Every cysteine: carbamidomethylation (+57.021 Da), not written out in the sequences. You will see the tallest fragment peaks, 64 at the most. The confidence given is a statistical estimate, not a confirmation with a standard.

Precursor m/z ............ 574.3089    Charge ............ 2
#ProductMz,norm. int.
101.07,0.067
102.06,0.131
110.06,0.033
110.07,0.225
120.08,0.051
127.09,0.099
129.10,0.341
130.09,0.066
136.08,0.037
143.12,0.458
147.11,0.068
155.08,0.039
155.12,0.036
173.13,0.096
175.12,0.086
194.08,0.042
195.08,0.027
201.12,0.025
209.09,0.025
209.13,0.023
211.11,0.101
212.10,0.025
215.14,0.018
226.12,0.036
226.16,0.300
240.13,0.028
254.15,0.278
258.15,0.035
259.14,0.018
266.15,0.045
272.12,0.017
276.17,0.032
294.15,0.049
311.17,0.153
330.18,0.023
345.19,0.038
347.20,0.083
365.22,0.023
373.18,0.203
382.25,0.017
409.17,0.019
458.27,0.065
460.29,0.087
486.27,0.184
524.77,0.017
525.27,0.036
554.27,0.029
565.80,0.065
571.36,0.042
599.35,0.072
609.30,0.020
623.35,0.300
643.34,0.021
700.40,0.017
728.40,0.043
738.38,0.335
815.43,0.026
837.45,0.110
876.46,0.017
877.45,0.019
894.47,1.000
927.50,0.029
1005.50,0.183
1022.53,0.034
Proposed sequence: (+26)-VQGVDYLATR
Certainty: 0.85
Precursor error: -0.1 ppm
Bond coverage: 9 of 9
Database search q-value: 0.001
Precursor neutral mass: 1146.603 Da
Residues the ladder does not order: none
What each peak is:
| m/z | ion |
|---|---|
| 101.07 | immonium Q |
| 136.08 | immonium Y |
| 175.12 | y1 |
| 226.16 | a2 |
| 254.15 | b2 |
| 259.14 | y2-NH3 |
| 272.12 | internal GVD |
| 276.17 | y2 |
| 294.15 | b3-NH3 |
| 311.17 | b3 |
| 330.18 | y3-NH3 |
| 347.20 | y3 |
| 460.29 | y4 |
| 525.27 | b5 |
| 565.80 | precursor-NH3++ |
| 623.35 | y5 |
| 738.38 | y6 |
| 837.45 | y7 |
| 876.46 | y8-H2O |
| 894.47 | y8 |
| 1005.50 | y9-NH3 |
| 1022.53 | y9 |

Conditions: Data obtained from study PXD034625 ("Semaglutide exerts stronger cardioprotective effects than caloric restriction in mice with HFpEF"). Sampled organism(s): Mus musculus. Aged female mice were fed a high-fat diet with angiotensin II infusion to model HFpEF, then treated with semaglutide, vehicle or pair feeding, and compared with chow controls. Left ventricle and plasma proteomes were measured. Sample conditions: material: blood plasma. The protease here was trypsin. Peptide fragmentation: HCD.